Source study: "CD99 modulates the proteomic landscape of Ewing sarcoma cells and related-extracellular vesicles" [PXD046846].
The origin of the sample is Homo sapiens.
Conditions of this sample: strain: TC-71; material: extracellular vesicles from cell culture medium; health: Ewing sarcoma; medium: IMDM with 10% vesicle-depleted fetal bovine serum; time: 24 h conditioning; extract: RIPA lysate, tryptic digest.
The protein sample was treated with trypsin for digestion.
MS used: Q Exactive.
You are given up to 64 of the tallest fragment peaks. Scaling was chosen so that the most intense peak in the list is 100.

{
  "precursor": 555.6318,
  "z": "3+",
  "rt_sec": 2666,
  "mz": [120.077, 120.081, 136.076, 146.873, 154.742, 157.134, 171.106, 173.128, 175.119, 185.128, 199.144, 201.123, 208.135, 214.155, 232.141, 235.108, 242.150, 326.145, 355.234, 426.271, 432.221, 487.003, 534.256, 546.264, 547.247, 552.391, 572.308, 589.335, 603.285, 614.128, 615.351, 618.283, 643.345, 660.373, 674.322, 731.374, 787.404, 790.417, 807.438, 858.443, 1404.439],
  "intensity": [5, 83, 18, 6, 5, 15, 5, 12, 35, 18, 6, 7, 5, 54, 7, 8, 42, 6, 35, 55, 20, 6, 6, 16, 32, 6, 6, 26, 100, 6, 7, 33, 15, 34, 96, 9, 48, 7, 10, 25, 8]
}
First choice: [+57.0215]-ALLAYAFALAGNQER
P(correct): 0.70
Precursor neutral mass: 1663.874 Da
Ion assignments: {"120.081": "F immonium", "136.076": "Y immonium", "157.134": "int LA-CO", "175.119": "y1+", "185.128": "int LA", "214.155": "a2+", "235.108": "int AY", "242.150": "b2+", "355.234": "b3+", "426.271": "b4+", "432.221": "y3+", "546.264": "y4+", "589.335": "b5+", "603.285": "y5+", "660.373": "b6+", "674.322": "y6+", "787.404": "y7+", "807.438": "b7+", "858.443": "y8+"}